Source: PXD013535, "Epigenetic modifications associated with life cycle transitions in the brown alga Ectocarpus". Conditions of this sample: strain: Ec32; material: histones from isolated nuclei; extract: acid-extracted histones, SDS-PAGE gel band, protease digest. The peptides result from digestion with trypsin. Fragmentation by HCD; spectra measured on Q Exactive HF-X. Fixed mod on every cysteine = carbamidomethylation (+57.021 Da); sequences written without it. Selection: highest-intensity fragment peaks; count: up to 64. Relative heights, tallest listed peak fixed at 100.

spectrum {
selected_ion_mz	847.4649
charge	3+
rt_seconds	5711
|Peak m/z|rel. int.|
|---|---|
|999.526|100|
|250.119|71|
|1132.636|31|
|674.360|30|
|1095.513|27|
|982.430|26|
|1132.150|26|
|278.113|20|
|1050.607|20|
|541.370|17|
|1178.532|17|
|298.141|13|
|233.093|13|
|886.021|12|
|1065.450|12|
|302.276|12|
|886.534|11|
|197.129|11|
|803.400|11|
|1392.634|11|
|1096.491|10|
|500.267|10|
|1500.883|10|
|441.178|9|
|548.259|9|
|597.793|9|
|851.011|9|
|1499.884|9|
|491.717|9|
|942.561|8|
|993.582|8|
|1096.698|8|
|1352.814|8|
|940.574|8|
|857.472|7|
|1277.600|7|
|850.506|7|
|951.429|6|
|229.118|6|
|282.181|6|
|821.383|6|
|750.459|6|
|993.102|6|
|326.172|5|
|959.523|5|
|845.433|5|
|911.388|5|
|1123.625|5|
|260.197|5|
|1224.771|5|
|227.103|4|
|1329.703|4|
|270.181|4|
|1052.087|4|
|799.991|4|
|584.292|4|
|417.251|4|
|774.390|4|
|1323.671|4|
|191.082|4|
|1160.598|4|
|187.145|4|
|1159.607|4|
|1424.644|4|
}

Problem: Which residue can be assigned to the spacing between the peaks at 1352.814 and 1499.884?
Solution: Observed difference: 147.070. Matching residue: phenylalanine (F). Residue mass: 147.068.

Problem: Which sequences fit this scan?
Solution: NYYDTLATVFGAKGVSAQLPALLK
Conf.: near certain, 99%

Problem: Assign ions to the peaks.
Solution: 187.15 is y(3)²⁺, 250.12 is a(2), 260.20 is y(2), 278.11 is b(2), 282.18 is internal LPA, 441.18 is b(3), 541.37 is y(5), 750.46 is y(15)²⁺, 799.99 is y(16)²⁺, 850.51 is y(17)²⁺, 851.01 is y(17)²⁺ iso1, 886.02 is y(18)²⁺, 940.57 is y(9), 942.56 is y(19)²⁺, 993.10 is y(20)²⁺, 1050.61 is y(21)²⁺, 1123.63 is y(22)-NH3²⁺, 1132.15 is y(22)²⁺, 1224.77 is y(12), 1352.81 is y(14), 1499.88 is y(15), 1500.88 is y(15) iso1
Another precursor seems to contribute: VGLFVLDEADEMLSR, charge 2, m/z 847.43; its peaks: 270.18 is b(3), 417.25 is b(4), 821.38 is y(7), 1065.45 is y(9), 1178.53 is y(10), 1277.60 is y(11)